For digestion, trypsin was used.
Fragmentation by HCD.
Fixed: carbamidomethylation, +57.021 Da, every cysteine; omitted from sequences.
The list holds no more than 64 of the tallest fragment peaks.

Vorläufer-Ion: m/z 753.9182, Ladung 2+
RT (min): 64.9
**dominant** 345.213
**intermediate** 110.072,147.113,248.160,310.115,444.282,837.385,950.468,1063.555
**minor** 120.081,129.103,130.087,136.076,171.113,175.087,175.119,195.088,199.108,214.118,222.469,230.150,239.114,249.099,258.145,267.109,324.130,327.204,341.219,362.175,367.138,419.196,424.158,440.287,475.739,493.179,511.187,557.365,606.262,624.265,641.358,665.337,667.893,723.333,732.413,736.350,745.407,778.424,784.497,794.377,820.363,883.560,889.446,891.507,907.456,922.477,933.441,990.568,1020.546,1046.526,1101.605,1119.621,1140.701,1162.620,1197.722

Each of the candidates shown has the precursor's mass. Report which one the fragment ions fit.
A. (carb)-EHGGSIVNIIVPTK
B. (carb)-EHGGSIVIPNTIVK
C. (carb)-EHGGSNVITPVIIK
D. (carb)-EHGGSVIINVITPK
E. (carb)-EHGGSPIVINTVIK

A: (carb)-EHGGSIVNIIVPTK.

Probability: 99%
Matched peaks: 110.072 imm. H, 129.103 y1-H2O, 130.087 y1-NH3, 147.113 y1, 171.113 internal PT-CO, 195.088 internal HG, 199.108 internal PT, 214.118 internal VN, 230.150 y2-H2O, 248.160 y2, 258.145 internal GSI, 310.115 b2, 327.204 y3-H2O, 341.219 internal NII, 345.213 y3, 362.175 b7²⁺, 367.138 b3, 419.196 b8²⁺, 424.158 b4, 440.287 internal IVNI, 444.282 y4, 475.739 b9²⁺, 493.179 b5-H2O, 511.187 b5, 557.365 y5, 606.262 b6-H2O, 667.893 y13²⁺, 745.407 parent-NH3²⁺, 784.497 y7, 820.363 b8-NH3, 837.385 b8, 883.560 y8, 922.477 a9, 933.441 b9-NH3, 950.468 b9, 1046.526 b10-NH3, 1063.555 b10, 1140.701 y11, 1162.620 b11, 1197.722 y12